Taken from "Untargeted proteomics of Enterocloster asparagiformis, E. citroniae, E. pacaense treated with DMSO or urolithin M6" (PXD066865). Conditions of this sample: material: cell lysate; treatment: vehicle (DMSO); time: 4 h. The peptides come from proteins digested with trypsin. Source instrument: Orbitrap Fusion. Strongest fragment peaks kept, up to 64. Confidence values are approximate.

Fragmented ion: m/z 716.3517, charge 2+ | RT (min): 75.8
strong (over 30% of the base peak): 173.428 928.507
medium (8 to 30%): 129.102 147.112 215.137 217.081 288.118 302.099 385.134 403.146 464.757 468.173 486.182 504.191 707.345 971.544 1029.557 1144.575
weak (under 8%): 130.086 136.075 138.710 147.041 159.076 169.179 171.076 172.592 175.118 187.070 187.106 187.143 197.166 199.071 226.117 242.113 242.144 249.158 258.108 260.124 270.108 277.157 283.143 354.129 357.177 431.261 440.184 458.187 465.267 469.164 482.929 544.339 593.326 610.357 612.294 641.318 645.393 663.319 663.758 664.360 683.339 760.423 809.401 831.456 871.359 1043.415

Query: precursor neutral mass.
Computed: 1430.689 Da. Method: (m/z − 1.00728) × 2.

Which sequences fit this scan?
TN[Deamidated]ADTPADTLNAVK
Confidence: 98%

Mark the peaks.
928.507 [y9]; 1144.575 [y11]; 129.102 [y1-H2O]; 403.146 [b4]; 217.081 [b2]; 1029.557 [y10]; 486.182 [b5-H2O]; 288.118 [b3]; 707.345 [p-H2O++]; 385.134 [b4-H2O]; 504.191 [b5]; 147.112 [y1]; 302.099 [N[Deamidated]AD internal]; 464.757 [y9++]; 215.137 [TL internal]; 760.423 [y7]; 645.393 [y6]; 199.071 [b2-H2O]; 831.456 [y8]; 270.108 [b3-H2O]; 431.261 [y4]; 260.124 [a3]; 130.086 [y1-NH3]; 544.339 [y5]; 612.294 [PADTLN internal]; 187.070 [N[Deamidated]A internal]; 187.143 [TL-CO internal]; 159.076 [N[Deamidated]A-CO internal]

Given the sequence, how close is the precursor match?
Calc. m/z 716.3517, error 0.0 ppm.